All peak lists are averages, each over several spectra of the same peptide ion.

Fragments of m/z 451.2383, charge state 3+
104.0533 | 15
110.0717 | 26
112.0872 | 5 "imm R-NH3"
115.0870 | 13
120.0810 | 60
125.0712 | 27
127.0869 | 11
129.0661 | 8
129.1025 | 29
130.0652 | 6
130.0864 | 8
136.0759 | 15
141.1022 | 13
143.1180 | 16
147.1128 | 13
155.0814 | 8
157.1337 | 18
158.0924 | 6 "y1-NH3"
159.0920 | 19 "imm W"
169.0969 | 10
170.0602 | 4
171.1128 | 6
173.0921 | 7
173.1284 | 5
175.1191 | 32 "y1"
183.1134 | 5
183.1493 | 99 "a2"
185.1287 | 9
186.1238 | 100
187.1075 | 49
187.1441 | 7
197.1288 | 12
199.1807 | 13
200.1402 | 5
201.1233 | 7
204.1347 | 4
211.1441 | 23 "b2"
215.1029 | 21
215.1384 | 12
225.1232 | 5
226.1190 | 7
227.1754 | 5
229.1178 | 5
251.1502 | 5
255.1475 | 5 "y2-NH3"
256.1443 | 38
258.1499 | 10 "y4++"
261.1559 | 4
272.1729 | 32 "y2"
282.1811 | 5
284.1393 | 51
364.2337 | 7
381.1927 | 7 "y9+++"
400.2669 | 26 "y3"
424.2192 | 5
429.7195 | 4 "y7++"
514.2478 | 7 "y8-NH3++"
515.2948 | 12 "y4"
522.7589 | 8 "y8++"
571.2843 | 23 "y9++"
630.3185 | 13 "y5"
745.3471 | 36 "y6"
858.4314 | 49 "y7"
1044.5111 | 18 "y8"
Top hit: PLPWIDDDKPR
Confidence: 0.99
Modified residues: none; Formula: C62H94N16O18; Calculated mass: 1350.6932 Da; Matched intensity: 38%; Bonds covered: 9 of 10; Protein match: UPF0283 membrane protein YcjF (ycjF, P0A8R7); Protein positions: 318-328; Organism: Escherichia coli

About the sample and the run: The sample is from Escherichia coli. Fragmentation type: HCD.